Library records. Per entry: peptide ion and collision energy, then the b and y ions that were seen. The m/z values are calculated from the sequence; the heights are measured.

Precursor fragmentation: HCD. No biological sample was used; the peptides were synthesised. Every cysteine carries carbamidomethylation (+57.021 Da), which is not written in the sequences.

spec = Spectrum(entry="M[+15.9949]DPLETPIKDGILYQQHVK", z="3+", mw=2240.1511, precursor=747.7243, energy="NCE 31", peaks=[
    (147.113, 10, "y1"),
    (246.181, 4, "y2"),
    (263.070, 40, "b2"),
    (360.122, 8, "b3"),
    (383.240, 14, "y3"),
    (401.714, 7, "y6²⁺"),
    (458.256, 7, "y7²⁺"),
    (473.206, 9, "b4"),
    (511.299, 11, "y4"),
    (543.309, 2, "y9²⁺"),
    (602.249, 8, "b5"),
    (639.357, 14, "y5"),
    (664.870, 13, "y11²⁺"),
    (703.297, 3, "b6"),
    (769.938, 42, "y13²⁺"),
    (802.421, 39, "y6"),
    (820.462, 32, "y14²⁺"),
    (884.983, 29, "y15²⁺"),
    (915.505, 38, "y7"),
    (941.525, 15, "y16²⁺"),
    (990.052, 100, "y17²⁺"),
    (1028.589, 4, "y8"),
    (1047.565, 4, "y18²⁺"),
    (1085.610, 16, "y9"),
    (1200.637, 21, "y10"),
    (1213.577, 3, "b11"),
    (1328.732, 9, "y11"),
    (1538.869, 8, "y13")
])

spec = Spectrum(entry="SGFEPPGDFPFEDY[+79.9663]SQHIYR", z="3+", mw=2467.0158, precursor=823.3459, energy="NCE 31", peaks=[
    (175.119, 4, "y1"),
    (292.129, 15, "b3"),
    (294.666, 4, "y4²⁺"),
    (338.182, 10, "y2"),
    (421.172, 5, "b4"),
    (451.266, 4, "y3"),
    (581.240, 3, "y8²⁺"),
    (588.325, 8, "y4"),
    (767.822, 19, "y11²⁺"),
    (803.416, 4, "y6"),
    (841.356, 14, "y12²⁺"),
    (927.380, 4, "y14²⁺"),
    (975.907, 34, "y15²⁺"),
    (1024.433, 100, "y16²⁺"),
    (1161.472, 4, "y8"),
    (1534.636, 8, "y11")
])

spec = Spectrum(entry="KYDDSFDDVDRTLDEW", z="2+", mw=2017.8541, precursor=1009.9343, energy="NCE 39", peaks=[
    (205.097, 44, "y1"),
    (292.166, 30, "b2"),
    (407.193, 59, "b3"),
    (522.219, 30, "b4"),
    (609.251, 11, "b5"),
    (756.320, 11, "b6"),
    (819.400, 100, "y6"),
    (843.368, 7, "b14²⁺"),
    (871.347, 11, "b7"),
    (934.427, 22, "y7"),
    (986.374, 15, "b8"),
    (1033.495, 81, "y8"),
    (1148.522, 56, "y9"),
    (1263.549, 15, "y10"),
    (1410.617, 11, "y11"),
    (1497.649, 15, "y12")
])

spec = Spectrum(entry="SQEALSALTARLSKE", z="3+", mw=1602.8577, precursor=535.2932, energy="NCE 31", peaks=[
    (148.060, 5, "y1"),
    (216.098, 66, "b2"),
    (276.155, 8, "y2"),
    (345.140, 17, "b3"),
    (363.187, 4, "y3"),
    (402.732, 4, "y7²⁺"),
    (416.178, 6, "b4"),
    (459.274, 7, "y8²⁺"),
    (476.271, 2, "y4"),
    (494.793, 14, "y9²⁺"),
    (538.309, 49, "y10²⁺"),
    (594.851, 36, "y11²⁺"),
    (630.370, 42, "y12²⁺"),
    (632.373, 4, "y5"),
    (694.891, 100, "y13²⁺"),
    (703.410, 12, "y6"),
    (804.457, 28, "y7"),
    (917.541, 17, "y8"),
    (988.579, 10, "y9"),
    (1075.611, 18, "y10"),
    (1188.695, 2, "y11")
])

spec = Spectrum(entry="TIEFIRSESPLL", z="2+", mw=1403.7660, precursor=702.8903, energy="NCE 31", peaks=[
    (132.102, 19, "y1"),
    (215.139, 100, "b2"),
    (245.186, 16, "y2"),
    (342.239, 82, "y3"),
    (344.182, 37, "b3"),
    (429.271, 15, "y4"),
    (488.759, 2, "b8²⁺"),
    (491.250, 9, "b4"),
    (532.275, 8, "b9²⁺"),
    (580.801, 14, "b10²⁺"),
    (604.334, 2, "b5"),
    (637.343, 4, "b11²⁺"),
    (760.435, 8, "b6"),
    (801.446, 26, "y7"),
    (847.467, 3, "b7"),
    (914.531, 23, "y8"),
    (976.510, 28, "b8"),
    (1061.599, 39, "y9"),
    (1063.542, 94, "b9"),
    (1160.595, 2, "b10"),
    (1190.642, 89, "y10"),
    (1273.679, 17, "b11")
])

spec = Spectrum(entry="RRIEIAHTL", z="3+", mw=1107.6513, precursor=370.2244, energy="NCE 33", peaks=[
    (132.102, 11, "y1"),
    (157.108, 4, "b2²⁺"),
    (233.150, 14, "y2"),
    (278.172, 43, "b4²⁺"),
    (313.210, 2, "b2"),
    (334.714, 22, "b5²⁺"),
    (370.232, 100, "b6²⁺"),
    (438.762, 39, "b7²⁺"),
    (555.336, 3, "b4"),
    (668.420, 6, "b5"),
    (739.457, 17, "b6")
])

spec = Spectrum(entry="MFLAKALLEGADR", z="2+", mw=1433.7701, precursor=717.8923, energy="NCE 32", peaks=[
    (175.119, 22, "y1"),
    (279.116, 85, "b2"),
    (290.146, 1, "y2"),
    (361.183, 2, "y3"),
    (392.200, 54, "b3"),
    (418.204, 28, "y4"),
    (463.237, 15, "b4"),
    (486.777, 20, "y9²⁺"),
    (522.296, 16, "y10²⁺"),
    (547.247, 21, "y5"),
    (578.838, 26, "y11²⁺"),
    (591.332, 4, "b5"),
    (652.372, 14, "y12²⁺"),
    (660.331, 35, "y6"),
    (662.369, 18, "b6"),
    (773.415, 48, "y7"),
    (775.453, 7, "b7"),
    (844.452, 100, "y8"),
    (972.547, 47, "y9"),
    (1017.580, 2, "b9"),
    (1043.584, 45, "y10"),
    (1156.668, 17, "y11"),
    (1260.666, 2, "b12"),
    (1303.737, 4, "y12")
])